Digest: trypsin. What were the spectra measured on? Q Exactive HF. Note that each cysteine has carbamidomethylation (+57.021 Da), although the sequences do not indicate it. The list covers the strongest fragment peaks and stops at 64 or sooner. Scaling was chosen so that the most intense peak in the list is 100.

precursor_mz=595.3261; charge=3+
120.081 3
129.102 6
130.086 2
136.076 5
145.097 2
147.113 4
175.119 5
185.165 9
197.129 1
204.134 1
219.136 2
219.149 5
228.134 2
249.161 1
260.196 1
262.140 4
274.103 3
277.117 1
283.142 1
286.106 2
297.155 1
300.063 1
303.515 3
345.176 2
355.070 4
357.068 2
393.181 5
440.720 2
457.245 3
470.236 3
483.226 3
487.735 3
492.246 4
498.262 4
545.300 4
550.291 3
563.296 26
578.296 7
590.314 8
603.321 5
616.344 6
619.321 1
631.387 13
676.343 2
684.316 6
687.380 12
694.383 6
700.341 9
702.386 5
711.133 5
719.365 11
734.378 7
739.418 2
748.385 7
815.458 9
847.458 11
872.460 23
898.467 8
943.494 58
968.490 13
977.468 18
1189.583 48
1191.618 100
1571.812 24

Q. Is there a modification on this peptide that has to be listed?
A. No, none.

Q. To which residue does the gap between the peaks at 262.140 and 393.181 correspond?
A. The separation is 131.041, consistent with methionine (M) at residue mass 131.040.

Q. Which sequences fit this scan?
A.
1) LVSEHKDKLELVMDK (99%)

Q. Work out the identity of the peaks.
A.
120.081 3 unassigned
129.102 6 y1-H2O
130.086 2 y1-NH3
136.076 5 unassigned
145.097 2 unassigned
147.113 4 y1
175.119 5 unassigned
185.165 9 a2
197.129 1 unassigned
204.134 1 unassigned
219.136 2 unassigned
219.149 5 unassigned
228.134 2 unassigned
249.161 1 unassigned
260.196 1 unassigned
262.140 4 y2
274.103 3 unassigned
277.117 1 unassigned
283.142 1 unassigned
286.106 2 unassigned
297.155 1 unassigned
300.063 1 unassigned
303.515 3 unassigned
345.176 2 unassigned
355.070 4 unassigned
357.068 2 unassigned
393.181 5 y3
440.720 2 unassigned
457.245 3 unassigned
470.236 3 unassigned
483.226 3 unassigned
487.735 3 unassigned
492.246 4 y4
498.262 4 unassigned
545.300 4 unassigned
550.291 3 unassigned
563.296 26 unassigned
578.296 7 unassigned
590.314 8 b10²⁺
603.321 5 unassigned
616.344 6 unassigned
619.321 1 unassigned
631.387 13 unassigned
676.343 2 unassigned
684.316 6 unassigned
687.380 12 b12-H2O²⁺
694.383 6 b6
700.341 9 unassigned
702.386 5 unassigned
711.133 5 unassigned
719.365 11 unassigned
734.378 7 y6
739.418 2 unassigned
748.385 7 unassigned
815.458 9 unassigned
847.458 11 y7
872.460 23 unassigned
898.467 8 unassigned
943.494 58 unassigned
968.490 13 unassigned
977.468 18 unassigned
1189.583 48 unassigned
1191.618 100 unassigned
1571.812 24 y13

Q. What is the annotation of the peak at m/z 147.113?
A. Ion y1 is the peak at m/z 147.113: the last residue (K), charge 1+.

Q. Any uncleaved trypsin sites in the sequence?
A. Yes: after K6 and K8 (2 in all).

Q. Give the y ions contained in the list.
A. y1, y2, y3, y4, y6, y7 and y13.